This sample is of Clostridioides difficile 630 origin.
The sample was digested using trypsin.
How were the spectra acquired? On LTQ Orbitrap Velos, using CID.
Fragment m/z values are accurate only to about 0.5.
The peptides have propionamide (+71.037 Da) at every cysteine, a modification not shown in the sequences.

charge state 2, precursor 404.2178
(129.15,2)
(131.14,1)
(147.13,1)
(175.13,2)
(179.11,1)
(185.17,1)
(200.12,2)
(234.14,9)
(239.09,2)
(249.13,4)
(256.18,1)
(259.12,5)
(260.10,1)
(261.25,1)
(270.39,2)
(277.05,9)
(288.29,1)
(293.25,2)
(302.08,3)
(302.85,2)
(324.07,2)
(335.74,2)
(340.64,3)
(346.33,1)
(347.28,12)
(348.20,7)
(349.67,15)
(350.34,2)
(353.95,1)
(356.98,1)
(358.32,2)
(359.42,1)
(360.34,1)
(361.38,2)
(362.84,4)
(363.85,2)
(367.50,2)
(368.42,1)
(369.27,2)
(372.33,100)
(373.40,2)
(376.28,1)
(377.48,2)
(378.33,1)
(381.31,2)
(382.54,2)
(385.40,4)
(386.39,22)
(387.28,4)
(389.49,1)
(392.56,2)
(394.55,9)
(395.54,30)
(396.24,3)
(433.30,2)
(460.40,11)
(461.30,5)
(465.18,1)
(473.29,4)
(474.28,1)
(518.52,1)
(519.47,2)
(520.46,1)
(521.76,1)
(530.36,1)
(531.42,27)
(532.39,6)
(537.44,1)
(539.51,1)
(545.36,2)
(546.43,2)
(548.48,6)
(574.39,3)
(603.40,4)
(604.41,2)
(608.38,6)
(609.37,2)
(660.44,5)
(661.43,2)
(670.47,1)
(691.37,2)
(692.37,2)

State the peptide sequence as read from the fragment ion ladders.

The neutral mass calculated from the precursor m/z 404.2178 and charge 2+ is 806.421 Da.

Start at 19.018 (water plus a proton) and follow the y series from the C-terminus:
y2 234.14: +215.12 = a mass that would fit K/Q + S, or N + T
y3 347.28: +113.14 = L/I
y4 460.40: +113.12 = L/I
y5 531.42: +71.02 = A
y6 660.44: +129.02 = E
Subtracting the last y ion from MH+: 146.99 = tentatively F, or M(+15.99)

b series from the N-terminal end, starting value H+ (1.007):
b2 277.05: +276.04 = a mass that would fit E + F, or E + M(+15.99), or L/I + Y
b3 348.20: +71.15 = A
b4 461.30: +113.10 = L/I
b5 574.39: +113.09 = L/I
From the last b ion to the whole peptide (MH+, less water): 215.03 = a mass that would fit K/Q + S, or N + T

What the steps support is [146.99 Da]EALL[215.12 Da]; they leave the rest open. Mass does not tell L from I, so L stands for either.

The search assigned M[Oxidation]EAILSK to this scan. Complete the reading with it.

M[Oxidation] accounts for the 146.99 gap (calc. 147.035).
SK accounts for the 215.12 gap (calc. 215.127).
The peptide's calculated mass is 806.421 Da.

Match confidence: confident
Identified fragments: prec-H2O(2+) at 395.54; y5 at 531.42; y3 at 347.28; y4 at 460.40; b2 at 277.05; y2 at 234.14; b3 at 348.20; y5 13C at 532.39; b2-H2O at 259.12; y6 at 660.44; b4 at 461.30; a2 at 249.13; b5 at 574.39